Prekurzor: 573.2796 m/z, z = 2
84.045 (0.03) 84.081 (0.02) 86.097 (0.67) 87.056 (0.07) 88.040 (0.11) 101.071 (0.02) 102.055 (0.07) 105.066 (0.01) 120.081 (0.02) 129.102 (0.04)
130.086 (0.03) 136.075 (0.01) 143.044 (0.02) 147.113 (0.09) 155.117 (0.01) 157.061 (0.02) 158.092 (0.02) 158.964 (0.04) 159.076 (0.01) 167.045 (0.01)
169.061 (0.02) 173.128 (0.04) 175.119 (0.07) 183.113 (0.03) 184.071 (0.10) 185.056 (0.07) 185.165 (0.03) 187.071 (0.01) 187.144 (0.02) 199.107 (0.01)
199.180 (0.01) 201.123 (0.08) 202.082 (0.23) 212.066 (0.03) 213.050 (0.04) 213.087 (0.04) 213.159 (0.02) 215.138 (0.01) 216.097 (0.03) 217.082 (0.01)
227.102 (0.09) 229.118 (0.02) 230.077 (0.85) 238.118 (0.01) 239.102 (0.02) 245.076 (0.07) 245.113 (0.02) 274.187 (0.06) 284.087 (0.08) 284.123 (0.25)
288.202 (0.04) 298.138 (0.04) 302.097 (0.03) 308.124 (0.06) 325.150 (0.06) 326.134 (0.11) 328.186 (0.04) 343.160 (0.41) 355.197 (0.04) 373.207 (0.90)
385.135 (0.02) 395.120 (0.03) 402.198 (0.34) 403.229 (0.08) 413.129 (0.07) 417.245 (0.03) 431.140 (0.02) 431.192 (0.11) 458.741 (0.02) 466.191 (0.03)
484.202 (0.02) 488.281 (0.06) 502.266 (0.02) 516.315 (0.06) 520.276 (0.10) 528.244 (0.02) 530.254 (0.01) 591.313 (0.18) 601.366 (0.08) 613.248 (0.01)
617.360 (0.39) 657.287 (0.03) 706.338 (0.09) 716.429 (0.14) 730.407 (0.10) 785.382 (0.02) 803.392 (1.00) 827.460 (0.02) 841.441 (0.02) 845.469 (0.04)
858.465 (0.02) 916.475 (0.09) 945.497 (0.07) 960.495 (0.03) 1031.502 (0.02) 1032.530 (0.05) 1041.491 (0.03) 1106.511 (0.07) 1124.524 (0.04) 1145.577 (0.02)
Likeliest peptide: NDLPDAFPEK, confident
Monoisotopic mass: 1144.5401 Da | Protein: NADH-quinone oxidoreductase subunit D (nuoD, A0A2K5AP99) | Order not shown by the fragments: P8-E9
Ion assignments:
84.05 → immonium E-18
84.08 → immonium K-17
86.10 → immonium L/I
87.06 → a1
88.04 → immonium D
102.06 → immonium E
120.08 → immonium F
129.10 → y1-18
130.09 → y1-17
147.11 → y1
159.08 → internal DA-28
187.07 → internal DA
199.11 → internal PE-28
201.12 → internal DL-28
202.08 → a2
212.07 → b2-18
213.05 → b2-17
213.09 → internal PD
227.10 → internal PE
229.12 → internal DL
230.08 → b2
284.12 → internal PDA
325.15 → b3-18
326.13 → b3-17
343.16 → b3
355.20 → y3-18
373.21 → y3
402.20 → y7^2+
431.19 → internal PDAF
458.74 → y8^2+
502.27 → y4-18
520.28 → y4
528.24 → internal PDAFP
591.31 → y5
657.29 → internal PDAFPE
706.34 → y6
785.38 → y7-18
803.39 → y7
916.48 → y8
1031.50 → y9

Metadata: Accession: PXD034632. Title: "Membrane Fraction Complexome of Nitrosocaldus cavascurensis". Material from Candidatus Nitrosocaldus cavascurensis was analysed. Recorded for this sample: material: cell membrane fraction; medium: freshwater medium with 1 mM ammonium chloride and 1 mM pyruvate; setting: bioreactor batch culture at 68 °C, pH 7.0; extract: n-dodecyl-beta-D-maltoside solubilized membrane proteins, blue-native PAGE gel bands. The peptides come from proteins digested with trypsin. Measured on Q Exactive HF. Processing: isotope clusters collapsed and converted to charge 1; other peaks left as measured.